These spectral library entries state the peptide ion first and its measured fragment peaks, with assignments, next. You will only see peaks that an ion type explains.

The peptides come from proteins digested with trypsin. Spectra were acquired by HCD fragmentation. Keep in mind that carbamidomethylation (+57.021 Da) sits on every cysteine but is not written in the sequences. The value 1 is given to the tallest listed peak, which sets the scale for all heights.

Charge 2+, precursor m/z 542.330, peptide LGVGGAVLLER
#1 84.04:0.06 "imm. E-18"
#2 86.10:1.00 "imm. L/I"
#3 101.07:0.06 "internal GA-28"
#4 102.05:0.05 "imm. E"
#5 129.07:0.02 "internal GA"
#6 129.10:0.26 "internal GV-28"
#7 143.12:0.13 "a2"
#8 157.10:0.10 "internal GV"
#9 158.09:0.02 "y1-17"
#10 171.11:0.29 "b2"
#11 175.12:0.22 "y1"
#12 185.16:0.02 "internal VL-28"
#13 186.09:0.04 "internal GGA"
#14 213.16:0.02 "internal VL"
#15 214.12:0.07 "internal GVG"
#16 228.13:0.09 "internal GAV"
#17 270.18:0.05 "b3"
#18 285.15:0.09 "internal VGGA"
#19 287.13:0.02 "y2-17"
#20 299.21:0.02 "a4"
#21 304.16:0.05 "y2"
#22 327.20:0.03 "b4"
#23 341.22:0.03 "internal GAVL"
#24 400.22:0.02 "y3-17"
#25 417.24:0.08 "y3"
#26 427.27:0.02 "a6"
#27 455.26:0.02 "b6"
#28 476.78:0.02 "y10-18^2+"
#29 530.33:0.16 "y4"
#30 629.40:0.16 "y5"
#31 700.43:0.08 "y6"
#32 757.45:0.22 "y7"
#33 814.47:0.86 "y8"
#34 913.54:0.09 "y9"
#35 970.56:0.25 "y10"
Reliability: very high